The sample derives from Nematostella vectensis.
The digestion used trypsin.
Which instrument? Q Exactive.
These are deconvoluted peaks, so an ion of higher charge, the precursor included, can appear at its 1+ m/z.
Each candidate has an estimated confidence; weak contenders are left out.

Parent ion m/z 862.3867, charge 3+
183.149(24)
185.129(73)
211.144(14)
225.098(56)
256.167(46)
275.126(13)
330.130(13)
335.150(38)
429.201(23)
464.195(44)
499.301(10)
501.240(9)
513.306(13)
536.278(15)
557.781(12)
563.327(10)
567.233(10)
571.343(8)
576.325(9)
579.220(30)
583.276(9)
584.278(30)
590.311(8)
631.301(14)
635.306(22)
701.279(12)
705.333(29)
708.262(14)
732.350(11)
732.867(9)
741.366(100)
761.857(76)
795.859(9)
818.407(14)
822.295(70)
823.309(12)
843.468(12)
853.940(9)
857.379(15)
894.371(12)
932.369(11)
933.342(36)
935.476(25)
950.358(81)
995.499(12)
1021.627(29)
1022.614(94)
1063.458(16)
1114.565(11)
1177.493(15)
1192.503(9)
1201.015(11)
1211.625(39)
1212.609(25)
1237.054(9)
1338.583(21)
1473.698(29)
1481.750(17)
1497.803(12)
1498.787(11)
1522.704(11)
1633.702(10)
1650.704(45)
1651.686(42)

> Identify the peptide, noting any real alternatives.
LAALEYHHPDNFNIQNEDEC[+57.0215]R, almost certain, 99%

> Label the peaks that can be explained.
y2 335.150
y3 464.195
y4 579.220
y5 708.262
y6 822.295
y7 950.358
y8 1063.458
y9 1177.493
y13 1650.704
y14^2 894.371
y19^2 1201.015
b2 185.129
b3 256.167
b8 935.476
b11^2 631.301
b13 1522.704
b13^2 761.857
b14^2 818.407
y7-H2O 932.369
y7-NH3 933.342
y19-NH3^2 1192.503
int HH 275.126
int EYHH 567.233

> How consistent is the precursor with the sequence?
Error in ppm: -0.7 (calculated m/z 862.3873).

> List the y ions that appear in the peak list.
y2, y3, y4, y5, y6, y7, y8, y9, y13, y14 and y19.